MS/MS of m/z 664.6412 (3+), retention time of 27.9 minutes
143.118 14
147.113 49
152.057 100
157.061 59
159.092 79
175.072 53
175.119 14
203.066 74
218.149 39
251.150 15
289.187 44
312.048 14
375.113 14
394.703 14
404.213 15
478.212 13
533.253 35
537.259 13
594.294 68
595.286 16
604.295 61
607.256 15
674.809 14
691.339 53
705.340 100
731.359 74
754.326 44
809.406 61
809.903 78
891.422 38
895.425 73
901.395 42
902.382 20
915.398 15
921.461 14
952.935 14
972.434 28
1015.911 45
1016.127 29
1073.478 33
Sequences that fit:
1) SDGDGVLRDWWTAEDAAK (prob. 0.99)
Modified residues: none
Molecular formula: C86H126N24O31
Precursor mass error: -0.2 ppm
Cleavages seen: 13 of 17
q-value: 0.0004
Order not shown by the fragments: G3-D4, G5-V6, R8-W10
Explained peaks:
143.118 14 unknown
147.113 49 y1
152.057 100 unknown
157.061 59 unknown
159.092 79 imm. W
175.072 53 a2
175.119 14 unknown
203.066 74 b2
218.149 39 y2
251.150 15 unknown
289.187 44 y3
312.048 14 unknown
375.113 14 b4
394.703 14 unknown
404.213 15 y4
478.212 13 unknown
533.253 35 y5
537.259 13 unknown
594.294 68 unknown
595.286 16 unknown
604.295 61 y6
607.256 15 unknown
674.809 14 y11++
691.339 53 unknown
705.340 100 y7
731.359 74 y12++
754.326 44 unknown
809.406 61 y14++
809.903 78 y14++ iso1
891.422 38 y8
895.425 73 y16++
901.395 42 unknown
902.382 20 unknown
915.398 15 unknown
921.461 14 unknown
952.935 14 y17++
972.434 28 unknown
1015.911 45 unknown
1016.127 29 unknown
1073.478 33 unknown

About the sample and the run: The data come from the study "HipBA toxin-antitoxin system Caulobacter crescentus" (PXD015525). Sample organism: Caulobacter vibrioides NA1000. The study examines three hipBA toxin-antitoxin modules in Caulobacter crescentus and their role in antibiotic persistence and phosphorylation of aminoacyl-tRNA synthetases. These runs are an initial phosphoproteome of unstressed wild-type NA1000 in exponential growth, analysed as strong cation exchange fractions enriched for phosphopeptides. The digestion used trypsin. Instrument: Q Exactive; fragmentation: HCD.